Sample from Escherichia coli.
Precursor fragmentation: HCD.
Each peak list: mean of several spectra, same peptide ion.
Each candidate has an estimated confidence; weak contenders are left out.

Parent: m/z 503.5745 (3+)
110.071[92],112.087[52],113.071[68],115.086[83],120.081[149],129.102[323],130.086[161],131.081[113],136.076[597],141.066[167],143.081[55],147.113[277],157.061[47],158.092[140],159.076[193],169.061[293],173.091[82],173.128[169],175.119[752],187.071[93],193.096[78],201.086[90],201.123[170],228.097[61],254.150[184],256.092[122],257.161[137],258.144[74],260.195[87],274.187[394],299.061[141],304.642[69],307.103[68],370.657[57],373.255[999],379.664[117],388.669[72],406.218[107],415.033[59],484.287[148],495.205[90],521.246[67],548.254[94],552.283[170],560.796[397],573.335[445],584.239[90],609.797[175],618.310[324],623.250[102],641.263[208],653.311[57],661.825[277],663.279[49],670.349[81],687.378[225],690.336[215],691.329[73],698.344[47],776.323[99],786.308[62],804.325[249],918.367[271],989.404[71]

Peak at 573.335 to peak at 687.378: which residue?
Gap: 114.043 | Match: asparagine (N) | Residue mass: 114.043

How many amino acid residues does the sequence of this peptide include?
14 amino acid residues.

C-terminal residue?
It is arginine (R).

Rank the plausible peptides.
* EGSDGRGYNAEVVR: very high

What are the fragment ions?
immonium R-NH3 at 112.087 | immonium Y at 136.076 | y1-NH3 at 158.092 | a2 at 159.076 | b2-H2O at 169.061 | internal AE-CO at 173.091 | y1 at 175.119 | b2 at 187.071 | internal AE at 201.086 | b3-H2O at 256.092 | y2-NH3 at 257.161 | y2 at 274.187 | y3 at 373.255 | y4-H2O at 484.287 | b10-H2O++ at 495.205 | y10-NH3++ at 552.283 | y10++ at 560.796 | y5 at 573.335 | b6-H2O at 584.239 | y11-NH3++ at 609.797 | y11++ at 618.310 | b7-H2O at 641.263 | y12-NH3++ at 653.311 | y12++ at 661.825 | y6-NH3 at 670.349 | y6 at 687.378 | y13++ at 690.336 | b8-H2O at 804.325 | b9-H2O at 918.367 | b10-H2O at 989.404

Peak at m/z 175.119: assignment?
Peak m/z 175.119 -> y1: the last residue (R), charge 1+.

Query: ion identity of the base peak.
The ion observed at m/z 373.255 is y3. It represents the last 3 residues (VVR), charge 1+.